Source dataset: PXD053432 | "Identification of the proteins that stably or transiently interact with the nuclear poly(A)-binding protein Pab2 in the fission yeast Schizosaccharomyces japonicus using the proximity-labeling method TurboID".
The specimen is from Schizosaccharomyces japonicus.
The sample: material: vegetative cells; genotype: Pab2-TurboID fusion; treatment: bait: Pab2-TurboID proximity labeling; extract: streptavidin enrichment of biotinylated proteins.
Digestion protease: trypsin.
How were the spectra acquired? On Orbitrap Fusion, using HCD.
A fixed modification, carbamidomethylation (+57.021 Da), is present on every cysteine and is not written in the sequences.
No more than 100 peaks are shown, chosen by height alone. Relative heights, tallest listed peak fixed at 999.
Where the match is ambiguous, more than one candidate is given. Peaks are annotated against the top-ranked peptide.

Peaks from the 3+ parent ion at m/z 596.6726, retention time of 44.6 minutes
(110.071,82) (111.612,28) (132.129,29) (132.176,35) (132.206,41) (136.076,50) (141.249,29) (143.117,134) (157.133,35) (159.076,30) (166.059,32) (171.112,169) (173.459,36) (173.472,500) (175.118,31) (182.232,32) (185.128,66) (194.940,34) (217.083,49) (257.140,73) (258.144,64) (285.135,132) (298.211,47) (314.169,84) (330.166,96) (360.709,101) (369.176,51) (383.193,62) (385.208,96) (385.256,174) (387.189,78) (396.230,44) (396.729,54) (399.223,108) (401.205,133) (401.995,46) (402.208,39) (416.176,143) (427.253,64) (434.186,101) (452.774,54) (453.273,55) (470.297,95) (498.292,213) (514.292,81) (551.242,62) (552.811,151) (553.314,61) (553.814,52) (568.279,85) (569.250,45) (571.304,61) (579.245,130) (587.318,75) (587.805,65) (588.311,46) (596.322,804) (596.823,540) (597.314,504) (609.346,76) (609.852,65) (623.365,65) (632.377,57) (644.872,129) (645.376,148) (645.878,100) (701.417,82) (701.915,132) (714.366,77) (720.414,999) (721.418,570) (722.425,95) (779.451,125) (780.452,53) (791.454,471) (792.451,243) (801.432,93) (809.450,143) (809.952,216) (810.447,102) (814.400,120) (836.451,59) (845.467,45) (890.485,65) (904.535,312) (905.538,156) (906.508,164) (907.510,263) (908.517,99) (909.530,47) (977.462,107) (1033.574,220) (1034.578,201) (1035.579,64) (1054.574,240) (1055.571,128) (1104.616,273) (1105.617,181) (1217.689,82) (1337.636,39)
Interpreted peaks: H immonium at 110.071; a2 at 143.117; IA-CO internal at 157.133; AS internal at 159.076; b2 at 171.112; y1 at 175.118; IA internal at 185.128; SE internal at 217.083; IAL internal at 298.211; EIA internal at 314.169; SEI internal at 330.166; y6++ at 360.709; b4-H2O at 369.176; ALAE internal at 385.208; y3 at 385.256; b4 at 387.189; y7++ at 396.230; ASEI internal at 401.205; ASEI internal iso1 at 402.208; EIAL internal at 427.253; y8++ at 452.774; y8++ iso1 at 453.273; y10++ at 552.811; y10++ iso1 at 553.314; y10++ iso2 at 553.814; b6 at 571.304; y11++ at 609.346; y11++ iso1 at 609.852; y5 at 623.365; y12++ at 644.872; y12++ iso1 at 645.376; y12++ iso2 at 645.878; y13++ at 701.417; y13++ iso1 at 701.915; y6 at 720.414; y6 iso1 at 721.418; y6 iso2 at 722.425; y7 at 791.454; y7 iso1 at 792.451; y15++ at 809.450; y15++ iso1 at 809.952; y15++ iso2 at 810.447; y16-NH3++ at 836.451; y8 at 904.535; y8 iso1 at 905.538; y9 at 1033.574; y9 iso1 at 1034.578; y9 iso2 at 1035.579; y10 at 1104.616; y10 iso1 at 1105.617; y11 at 1217.689
First choice: VASEIALAELAPTHPIR
Match confidence: secure
Other contenders: none in contention
Mods: none; Error: +1.0 ppm; Share of listed intensity explained: 54%; Backbone bonds with an ion: 12 of 16; Protein match: 14-3-3 family protein Rad24 (rad24, B6K202); Location: 156-172; Species: Schizosaccharomyces japonicus; Neutral mass: 1786.996 Da